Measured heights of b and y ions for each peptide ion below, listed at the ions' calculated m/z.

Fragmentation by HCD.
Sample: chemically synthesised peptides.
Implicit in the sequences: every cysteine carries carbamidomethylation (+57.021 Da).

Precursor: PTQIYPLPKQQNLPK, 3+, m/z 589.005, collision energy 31
147.113 ... 320 y1
199.108 ... 400 b2
244.166 ... 999 y2
327.166 ... 390 b3
357.250 ... 60 y3
428.256 ... 50 y7^2+
440.250 ... 360 b4
471.293 ... 60 y4
476.782 ... 699 y8^2+
533.324 ... 80 y9^2+
581.851 ... 769 y10^2+
599.351 ... 100 y5
603.314 ... 649 b5
663.382 ... 789 y11^2+
700.366 ... 120 b6
719.924 ... 390 y12^2+
727.410 ... 250 y6
761.425 ... 40 b13^2+
783.954 ... 509 y13^2+
813.451 ... 130 b7
834.478 ... 579 y14^2+
855.505 ... 130 y7
952.557 ... 879 y8
1065.641 ... 80 y9
1162.694 ... 450 y10
1325.758 ... 120 y11

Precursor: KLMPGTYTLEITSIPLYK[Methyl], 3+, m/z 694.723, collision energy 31
264.154 ... 30 b5^2+
267.668 ... 80 y4^2+
324.192 ... 90 y2
373.227 ... 250 b3
446.733 ... 40 b8^2+
527.301 ... 140 b5
534.329 ... 859 y4
567.797 ... 50 b10^2+
628.349 ... 50 b6
647.413 ... 250 y5
734.445 ... 599 y6
791.412 ... 160 b7
835.492 ... 999 y7
892.460 ... 230 b8
948.576 ... 400 y8
1005.544 ... 220 b9
1077.619 ... 230 y9
1134.586 ... 569 b10
1190.703 ... 40 y10
1247.670 ... 30 b11

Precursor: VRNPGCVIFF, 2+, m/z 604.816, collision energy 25
166.086 ... 160 y1
313.155 ... 619 y2
342.666 ... 60 b6^2+
370.220 ... 40 b3
392.200 ... 220 b7^2+
426.239 ... 30 y3
448.742 ... 220 b8^2+
522.276 ... 150 b9^2+
524.294 ... 20 b5
684.325 ... 100 b6
685.338 ... 20 y5
783.393 ... 470 b7
839.412 ... 20 y7
896.477 ... 999 b8
1043.546 ... 130 b9

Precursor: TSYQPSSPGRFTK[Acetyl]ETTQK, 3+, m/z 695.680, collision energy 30
147.113 ... 20 y1
189.087 ... 50 b2
275.171 ... 20 y2
352.150 ... 20 b3
376.219 ... 20 y3
477.267 ... 30 y4
480.209 ... 30 b4
606.309 ... 10 y5
667.857 ... 80 y11^2+
711.373 ... 40 y12^2+
754.889 ... 70 y13^2+
803.415 ... 999 y14^2+
804.886 ... 20 b14^2+
867.444 ... 50 y15^2+
948.976 ... 50 y16^2+
992.492 ... 10 y17^2+

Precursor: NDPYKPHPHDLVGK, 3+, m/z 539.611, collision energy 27
147.113 ... 30 y1
204.134 ... 70 y2
230.077 ... 260 b2
327.130 ... 20 b3
334.690 ... 20 y6^2+
383.216 ... 300 y7^2+
416.287 ... 40 y4
426.704 ... 10 b7^2+
451.746 ... 10 y8^2+
500.272 ... 110 y9^2+
531.314 ... 20 y5
564.320 ... 50 y10^2+
601.273 ... 50 b10^2+
645.851 ... 70 y11^2+
657.815 ... 40 b11^2+
668.373 ... 20 y6
694.378 ... 999 y12^2+
707.349 ... 60 b12^2+
735.860 ... 40 b13^2+
751.891 ... 50 y13^2+
765.425 ... 80 y7
852.400 ... 100 b7
999.537 ... 80 y9

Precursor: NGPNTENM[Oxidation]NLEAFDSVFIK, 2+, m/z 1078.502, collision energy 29
147.113 ... 370 y1
172.072 ... 30 b2
260.197 ... 450 y2
269.124 ... 200 b3
383.167 ... 130 b4
407.265 ... 999 y3
484.215 ... 50 b5
506.334 ... 150 y4
593.366 ... 549 y5
613.258 ... 110 b6
708.393 ... 559 y6
855.461 ... 490 y7
874.336 ... 50 b8
926.498 ... 669 y8
992.970 ... 430 y17^2+
1021.480 ... 300 y18^2+
1055.541 ... 719 y9
1168.625 ... 290 y10
1230.505 ... 140 b11
1282.668 ... 529 y11
1301.543 ... 50 b12
1429.703 ... 210 y12
1543.746 ... 450 y13
1672.789 ... 200 y14
1773.836 ... 60 y15

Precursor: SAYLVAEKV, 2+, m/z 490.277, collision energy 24
118.086 ... 100 y1
159.076 ... 370 b2
246.181 ... 150 y2
322.140 ... 649 b3
375.224 ... 100 y3
411.242 ... 360 y7^2+
431.737 ... 140 b8^2+
435.224 ... 300 b4
446.261 ... 589 y4
534.292 ... 120 b5
545.329 ... 999 y5
605.329 ... 50 b6
658.413 ... 719 y6
821.477 ... 909 y7
862.467 ... 100 b8
892.514 ... 50 y8

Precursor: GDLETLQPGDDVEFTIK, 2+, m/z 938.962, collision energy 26
147.113 ... 10 y1
286.140 ... 70 b3
361.245 ... 20 y3
415.182 ... 50 b4
508.313 ... 40 y4
516.230 ... 90 b5
560.780 ... 20 y10^2+
629.314 ... 170 b6
637.356 ... 30 y5
736.424 ... 20 y6
757.373 ... 100 b7
851.451 ... 30 y7
966.478 ... 10 y8
1023.499 ... 40 y9
1120.552 ... 999 y10
1248.611 ... 100 y11
1361.695 ... 50 y12
1462.742 ... 40 y13

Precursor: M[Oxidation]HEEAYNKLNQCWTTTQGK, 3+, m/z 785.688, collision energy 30
147.113 ... 150 y1
204.134 ... 689 y2
285.102 ... 999 b2
332.193 ... 340 y3
414.144 ... 420 b3
433.241 ... 360 y4
534.288 ... 430 y5
543.187 ... 320 b4
566.758 ... 130 b9^2+
614.224 ... 390 b5
623.780 ... 140 b10^2+
635.336 ... 559 y6
687.809 ... 110 b11^2+
732.867 ... 180 y12^2+
767.824 ... 110 b12^2+
777.287 ... 230 b6
789.888 ... 50 y13^2+
821.415 ... 549 y7
871.420 ... 100 y14^2+
891.330 ... 290 b7
906.939 ... 260 y15^2+
911.388 ... 40 b14^2+
971.460 ... 320 y16^2+
981.446 ... 549 y8
1019.425 ... 130 b8
1035.981 ... 569 y17^2+
1104.511 ... 50 y18^2+
1109.504 ... 220 y9
1223.547 ... 500 y10
1336.631 ... 210 y11
1374.611 ... 30 b11